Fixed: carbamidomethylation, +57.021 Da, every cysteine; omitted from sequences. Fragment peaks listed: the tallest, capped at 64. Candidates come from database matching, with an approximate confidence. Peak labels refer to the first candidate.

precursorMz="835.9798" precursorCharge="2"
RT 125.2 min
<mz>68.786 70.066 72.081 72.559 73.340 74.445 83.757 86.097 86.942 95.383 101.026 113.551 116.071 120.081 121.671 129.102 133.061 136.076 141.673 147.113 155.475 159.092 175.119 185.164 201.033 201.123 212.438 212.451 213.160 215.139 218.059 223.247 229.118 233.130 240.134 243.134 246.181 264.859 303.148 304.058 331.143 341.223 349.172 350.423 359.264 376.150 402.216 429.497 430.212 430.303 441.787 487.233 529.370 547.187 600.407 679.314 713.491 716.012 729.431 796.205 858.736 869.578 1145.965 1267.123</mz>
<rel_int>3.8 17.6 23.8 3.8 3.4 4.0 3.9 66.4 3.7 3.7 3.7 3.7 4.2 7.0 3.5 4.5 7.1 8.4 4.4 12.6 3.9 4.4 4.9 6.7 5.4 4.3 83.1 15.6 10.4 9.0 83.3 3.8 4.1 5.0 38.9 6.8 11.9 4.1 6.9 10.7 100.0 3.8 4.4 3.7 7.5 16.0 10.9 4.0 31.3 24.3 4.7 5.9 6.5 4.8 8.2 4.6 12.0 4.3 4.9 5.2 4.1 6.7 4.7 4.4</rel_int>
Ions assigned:
y1 +K 147.113
y2 +V 246.181
y3 +I 359.264
y4 +A 430.303
y5 +V 529.370
y6 +A 600.407
y7 +L 713.491
y9 +GV 869.578
b2 +GC 218.059
b3 +I 331.143
b4 +V 430.212
b5 +G 487.233
y1-H2O 129.102
a3 303.148
a4 402.216
int. IV-CO 185.164
int. DI-CO 201.123
int. IV 213.160
int. DI 229.118
immonium V 72.081
immonium L/I 86.097
Match: GCIVGSDIGVLAVAIVK - 0.99
Formula: C74H131N19O22S
Monoisotopic mass: 1669.9437 Da
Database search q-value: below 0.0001
Source protein: 40S ribosomal protein S6 (CNAG_01152, J9VL75)
Residues: 99-115
Precursor neutral mass: 1669.945 Da
Order not shown by the fragments: G1-C2, S6-I8, G9-V10

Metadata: The analysed material came from Cryptococcus neoformans VNI. The sample: strain: clinical isolate 2807 (VNI); material: cytoplasmic protein extract of yeast cells; medium: minimal medium. Proteins were cut into peptides with trypsin. MS instrument: Q Exactive HF.